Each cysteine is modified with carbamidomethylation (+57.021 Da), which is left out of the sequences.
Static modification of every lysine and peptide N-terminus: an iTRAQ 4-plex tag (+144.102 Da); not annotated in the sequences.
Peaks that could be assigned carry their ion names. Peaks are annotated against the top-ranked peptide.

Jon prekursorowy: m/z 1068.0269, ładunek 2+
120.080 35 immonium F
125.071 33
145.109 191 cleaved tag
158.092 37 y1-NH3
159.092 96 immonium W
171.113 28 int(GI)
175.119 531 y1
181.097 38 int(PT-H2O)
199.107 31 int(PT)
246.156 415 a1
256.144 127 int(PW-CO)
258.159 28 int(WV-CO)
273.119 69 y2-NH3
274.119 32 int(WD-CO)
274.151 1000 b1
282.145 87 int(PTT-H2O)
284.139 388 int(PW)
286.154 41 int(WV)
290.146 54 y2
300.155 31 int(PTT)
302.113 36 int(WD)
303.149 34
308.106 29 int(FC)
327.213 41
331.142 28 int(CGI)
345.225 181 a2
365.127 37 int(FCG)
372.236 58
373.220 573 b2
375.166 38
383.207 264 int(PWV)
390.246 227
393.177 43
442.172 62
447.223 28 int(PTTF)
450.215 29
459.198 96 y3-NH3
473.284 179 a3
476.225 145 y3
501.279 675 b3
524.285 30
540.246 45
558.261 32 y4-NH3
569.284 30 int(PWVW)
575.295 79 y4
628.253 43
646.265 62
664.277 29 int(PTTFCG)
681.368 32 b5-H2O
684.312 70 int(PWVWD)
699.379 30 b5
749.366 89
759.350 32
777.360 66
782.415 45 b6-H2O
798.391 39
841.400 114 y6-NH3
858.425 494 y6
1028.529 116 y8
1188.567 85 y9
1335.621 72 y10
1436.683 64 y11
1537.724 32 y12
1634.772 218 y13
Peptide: EVQPTTFCGIPWVWDR
Probability: 99%
Modifications: only the fixed ones | Mass error: -1.7 ppm | Intensity explained: 88% | Bonds covered: 13 of 15 | Protein match: long-chain-fatty-acid--CoA ligase (Acsbg3, Q08EE8) | Organism: Mus musculus | Measured neutral mass: 2134.039 Da

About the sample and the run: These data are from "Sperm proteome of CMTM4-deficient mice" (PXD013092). The biological material was derived from Mus musculus. Experimental condition: material: sperm; itraq mix: Cmtm4 knockout and wild type. The peptides result from digestion with trypsin. MS used: Q Exactive.